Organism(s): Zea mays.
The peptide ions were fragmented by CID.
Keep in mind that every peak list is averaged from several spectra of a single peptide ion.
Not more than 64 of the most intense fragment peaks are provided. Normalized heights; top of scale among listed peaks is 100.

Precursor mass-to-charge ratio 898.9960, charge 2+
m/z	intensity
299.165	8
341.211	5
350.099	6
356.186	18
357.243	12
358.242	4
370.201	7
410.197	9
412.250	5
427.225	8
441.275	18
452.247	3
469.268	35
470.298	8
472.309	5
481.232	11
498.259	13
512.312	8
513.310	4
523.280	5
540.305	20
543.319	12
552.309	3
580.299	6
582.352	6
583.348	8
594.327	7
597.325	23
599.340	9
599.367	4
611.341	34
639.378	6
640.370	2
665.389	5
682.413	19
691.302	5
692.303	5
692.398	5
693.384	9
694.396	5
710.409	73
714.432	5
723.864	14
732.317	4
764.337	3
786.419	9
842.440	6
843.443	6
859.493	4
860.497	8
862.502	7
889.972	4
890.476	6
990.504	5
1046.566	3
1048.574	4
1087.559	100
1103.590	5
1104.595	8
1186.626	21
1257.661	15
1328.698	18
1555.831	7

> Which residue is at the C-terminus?
K (lysine).

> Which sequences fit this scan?
IQGGIAAVPGFGWWPIK
Est. probability: 99%
Not ruled out: none

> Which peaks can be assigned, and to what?
1087.56 (y9) | 710.41 (b8) | 469.27 (b5) | 611.34 (b7) | 1186.63 (y10) | 540.31 (b6) | 682.41 (a8) | 441.28 (a5) | 1328.70 (y12) | 356.19 (b4) | 1257.66 (y11) | 543.32 (y4) | 357.24 (y3) | 786.42 (y6) | 693.38 (b8-17) | 512.31 (a6) | 299.17 (b3) | 583.35 (a7) | 1555.83 (y15) | 890.48 (prec-17(2+)) | 842.44 (y16(2+)) | 990.50 (y8) | 692.40 (b8-18) | 523.28 (b6-17) | 694.40 (b8-17 isotope) | 358.24 (y3 isotope) | 513.31 (a6 isotope) | 889.97 (prec-18(2+)) | 452.25 (b5-17)

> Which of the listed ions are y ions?
y3, y4, y6, y8, y9, y10, y11, y12, y15 and y16.

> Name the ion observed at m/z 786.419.
m/z 786.419 is assigned as y6, that is, the last 6 residues (GWWPIK), charge 1+.

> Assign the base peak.
m/z 1087.559 is assigned as y9, that is, the last 9 residues (PGFGWWPIK), charge 1+.

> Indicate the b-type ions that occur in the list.
b3, b4, b5, b6, b7 and b8.